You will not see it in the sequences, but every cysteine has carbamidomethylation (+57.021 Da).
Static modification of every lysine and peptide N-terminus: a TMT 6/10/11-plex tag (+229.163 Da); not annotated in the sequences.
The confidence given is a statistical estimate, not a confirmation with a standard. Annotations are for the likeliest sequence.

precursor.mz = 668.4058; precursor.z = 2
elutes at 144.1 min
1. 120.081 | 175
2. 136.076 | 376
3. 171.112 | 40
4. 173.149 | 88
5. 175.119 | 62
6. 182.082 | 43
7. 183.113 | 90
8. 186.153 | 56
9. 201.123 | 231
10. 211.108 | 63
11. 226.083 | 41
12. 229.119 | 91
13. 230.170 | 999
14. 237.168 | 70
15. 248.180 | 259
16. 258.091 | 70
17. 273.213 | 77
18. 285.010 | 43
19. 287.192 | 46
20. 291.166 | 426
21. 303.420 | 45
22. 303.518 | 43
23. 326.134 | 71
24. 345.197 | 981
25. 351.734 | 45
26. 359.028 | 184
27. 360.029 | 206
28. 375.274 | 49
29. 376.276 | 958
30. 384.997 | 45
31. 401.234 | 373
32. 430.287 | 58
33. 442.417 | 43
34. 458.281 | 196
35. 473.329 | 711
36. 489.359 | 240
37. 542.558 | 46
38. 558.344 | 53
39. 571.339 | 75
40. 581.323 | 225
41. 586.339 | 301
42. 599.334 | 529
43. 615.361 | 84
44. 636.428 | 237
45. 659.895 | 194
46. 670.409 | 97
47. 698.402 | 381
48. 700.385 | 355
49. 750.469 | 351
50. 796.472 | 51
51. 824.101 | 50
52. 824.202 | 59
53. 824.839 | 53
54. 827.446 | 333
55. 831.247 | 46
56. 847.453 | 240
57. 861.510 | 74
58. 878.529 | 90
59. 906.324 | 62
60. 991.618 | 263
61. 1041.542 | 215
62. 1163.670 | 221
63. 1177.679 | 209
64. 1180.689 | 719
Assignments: y1 376.276, y2 489.359, y3 636.428, y4 750.469, y5 878.529, y6 991.618, b1 345.197, b2 458.281, b3 586.339, b4 700.385, b5 847.453, y5-NH3 861.510, a2 430.287, a3 558.344, p-NH3^2+ 659.895, imm(F) 120.081, cleaved tag 230.170
Likeliest peptide: DLQNFLK
Certainty: almost certain
Could also be: none found
Mods: only the fixed ones
Elemental formula: C56[13C]8H104N12[15N]2O16
Explained intensity: 44%
Bond coverage: 6 of 6
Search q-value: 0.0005
Source protein: Protein S100-A9 (S100A9, P06702)
Protein positions: 44-50
Observed mass: 1334.797 Da
Order taken from the database: none

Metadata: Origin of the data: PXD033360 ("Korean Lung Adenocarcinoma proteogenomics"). Taxonomy: Homo sapiens. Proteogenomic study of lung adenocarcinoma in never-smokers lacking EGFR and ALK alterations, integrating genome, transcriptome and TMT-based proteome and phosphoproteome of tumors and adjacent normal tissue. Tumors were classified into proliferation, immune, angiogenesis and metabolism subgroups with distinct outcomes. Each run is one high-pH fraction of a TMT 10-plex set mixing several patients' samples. Experimental condition: material: lung tissue; clinical group: never-smoker lung adenocarcinoma without EGFR or ALK alteration; extract: tryptic peptides, high-pH reversed-phase fraction, global proteome; fraction: 12. The proteins were cleaved with trypsin. Instrument used: Q Exactive. Fragmentation used: HCD.